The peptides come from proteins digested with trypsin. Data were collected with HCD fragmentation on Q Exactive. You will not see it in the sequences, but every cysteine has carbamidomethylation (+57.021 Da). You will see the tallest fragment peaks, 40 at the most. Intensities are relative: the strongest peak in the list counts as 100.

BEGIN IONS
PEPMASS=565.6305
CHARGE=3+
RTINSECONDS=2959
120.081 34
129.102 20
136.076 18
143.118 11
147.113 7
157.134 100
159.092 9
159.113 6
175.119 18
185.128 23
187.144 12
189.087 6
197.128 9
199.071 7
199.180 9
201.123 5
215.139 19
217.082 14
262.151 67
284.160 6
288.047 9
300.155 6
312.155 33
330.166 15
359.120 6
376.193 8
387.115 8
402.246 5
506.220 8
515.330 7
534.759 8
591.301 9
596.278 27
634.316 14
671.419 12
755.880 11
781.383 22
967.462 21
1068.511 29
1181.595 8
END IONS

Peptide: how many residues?
Residue count: 14.

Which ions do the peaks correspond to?
* 175.119 = y1
* 262.151 = y2
* 506.220 = y4
* 634.316 = y5
* 781.383 = y6
* 967.462 = y7
* 1068.511 = y8
* 534.759 = y8^2+
* 1181.595 = y9
* 591.301 = y9^2+
* 755.880 = y12^2+
* 185.128 = b2
* 300.155 = b3
* 157.134 = a2
* 187.144 = int. TL-CO
* 189.087 = int. DT-CO
* 197.128 = int. TL-H2O
* 199.071 = int. DT-H2O
* 215.139 = int. TL
* 217.082 = int. DT
* 312.155 = int. IDT-H2O
* 330.166 = int. IDT
* 120.081 = imm F
* 159.092 = imm W

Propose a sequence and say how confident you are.
AIDTLLTWFKEDSR [0.99]

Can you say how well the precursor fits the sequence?
Theoretical m/z 565.6298; mass error +1.3 ppm.

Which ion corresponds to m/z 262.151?
The ion y2 accounts for m/z 262.151: the last 2 residues (SR), charge 1+.

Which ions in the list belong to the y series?
y1, y2, y4, y5, y6, y7, y8, y9 and y12.

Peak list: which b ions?
b2 and b3.